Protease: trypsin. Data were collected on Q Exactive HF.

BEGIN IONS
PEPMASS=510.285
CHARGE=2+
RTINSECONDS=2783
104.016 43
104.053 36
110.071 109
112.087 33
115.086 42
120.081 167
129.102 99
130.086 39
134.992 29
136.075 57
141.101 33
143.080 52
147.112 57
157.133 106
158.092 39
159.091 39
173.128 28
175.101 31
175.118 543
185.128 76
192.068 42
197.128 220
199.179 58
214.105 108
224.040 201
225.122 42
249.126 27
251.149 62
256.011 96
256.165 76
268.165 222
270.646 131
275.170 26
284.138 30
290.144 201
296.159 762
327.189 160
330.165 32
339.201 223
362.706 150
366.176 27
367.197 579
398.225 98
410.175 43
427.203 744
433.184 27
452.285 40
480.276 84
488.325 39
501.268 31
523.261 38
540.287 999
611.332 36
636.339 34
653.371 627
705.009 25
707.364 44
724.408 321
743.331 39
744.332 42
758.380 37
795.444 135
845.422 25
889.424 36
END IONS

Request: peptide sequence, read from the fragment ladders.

The precursor has m/z 510.285 and charge 2+, which gives a neutral mass of 1018.555 Da.

y series, C-terminal residue first, counted from water plus a proton (19.018):
y1 175.118: +156.100 = R
y2 290.144: +115.026 = D
y3 427.203: +137.059 = H
y4 540.287: +113.084 = L/I
y5 653.371: +113.084 = L/I
y6 724.408: +71.037 = A
y7 795.444: +71.036 = A
What is left from the last y ion to MH+: 224.12 = a stretch of undetermined residues

Series: b; read from: N-terminus; start: a proton (1.007):
b ion 225.122: +224.115 = a stretch of undetermined residues
b ion 296.159: +71.037 = A
b ion 367.197: +71.038 = A
b ion 480.276: +113.079 = L/I

That gives [224.115]AALLHDR; these steps do not settle the rest. L = Leu or Ile.

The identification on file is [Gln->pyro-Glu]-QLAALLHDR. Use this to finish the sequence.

[Gln->pyro-Glu]-QL weighs 224.116, for the gap of 224.115.
Whole peptide: calculated 1018.556 Da, measured 1018.555.

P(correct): 99%
Peaks accounted for: 175.118 (y1); 290.144 (y2); 427.203 (y3); 540.287 (y4); 270.646 (y4 2+); 653.371 (y5); 327.189 (y5 2+); 724.408 (y6); 362.706 (y6 2+); 795.444 (y7); 398.225 (y7 2+); 225.122 (b2); 296.159 (b3); 367.197 (b4); 480.276 (b5); 158.092 (y1-NH3); 410.175 (y3-NH3); 523.261 (y4-NH3); 636.339 (y5-NH3); 197.128 (a2); 268.165 (a3); 339.201 (a4); 452.285 (a5); 115.086 (AA-CO internal); 143.080 (AA internal); 157.133 (LA-CO internal); 185.128 (LA internal); 251.149 (LH internal); 256.165 (LAA internal); 366.176 (LHD internal); 110.071 (imm H); 112.087 (imm R-NH3)